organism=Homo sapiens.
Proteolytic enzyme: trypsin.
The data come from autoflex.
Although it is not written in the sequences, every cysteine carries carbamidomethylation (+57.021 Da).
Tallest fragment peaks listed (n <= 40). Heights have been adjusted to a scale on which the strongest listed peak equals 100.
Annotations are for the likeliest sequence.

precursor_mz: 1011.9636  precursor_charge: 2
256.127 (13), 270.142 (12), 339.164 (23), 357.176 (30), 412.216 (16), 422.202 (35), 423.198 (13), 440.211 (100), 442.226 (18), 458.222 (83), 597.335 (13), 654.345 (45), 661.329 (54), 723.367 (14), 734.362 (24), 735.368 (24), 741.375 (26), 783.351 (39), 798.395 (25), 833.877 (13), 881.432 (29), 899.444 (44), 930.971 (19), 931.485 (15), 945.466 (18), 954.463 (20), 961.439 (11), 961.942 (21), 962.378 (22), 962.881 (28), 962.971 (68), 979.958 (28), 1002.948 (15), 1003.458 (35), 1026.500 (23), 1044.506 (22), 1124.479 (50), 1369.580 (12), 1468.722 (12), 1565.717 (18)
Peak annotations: [(256.127, "int PAS"), (270.142, "b_3"), (339.164, "b_4-H2O"), (357.176, "b_4"), (440.211, "b_5-H2O"), (442.226, "int PVSGT"), (458.222, "b_5"), (597.335, "y_5-CH4SO"), (654.345, "b_7"), (661.329, "y_5"), (723.367, "b_8-H2O"), (734.362, "y_14-H3PO4^2"), (741.375, "b_8"), (783.351, "y_14^2"), (798.395, "b_9"), (833.877, "y_15^2"), (881.432, "b_10-H2O"), (899.444, "b_10"), (961.439, "y_18^2"), (961.942, "y_18^2 isotope"), (962.971, "precursor-H3PO4^2"), (979.958, "precursor-CH4SO^2"), (1002.948, "precursor-H2O^2"), (1003.458, "precursor-NH3^2"), (1026.500, "y_9-H3PO4"), (1124.479, "y_9"), (1369.580, "y_12"), (1565.717, "y_14")]
Call: TPASTPVSGTPQAS(ph)PM(ox)IER
Certainty: 0.99
Modified residues: phosphorylation on S14 and oxidation on M16 | Formula: C81H136N23O33PS | Calculated mass: 2021.9129 Da | Precursor error: -0.1 ppm | Matched intensity: 78% | Observed mass: 2021.913 Da | Order not fixed by the main ion series: P2-A3, P6-V7, P11-S14, P15-R19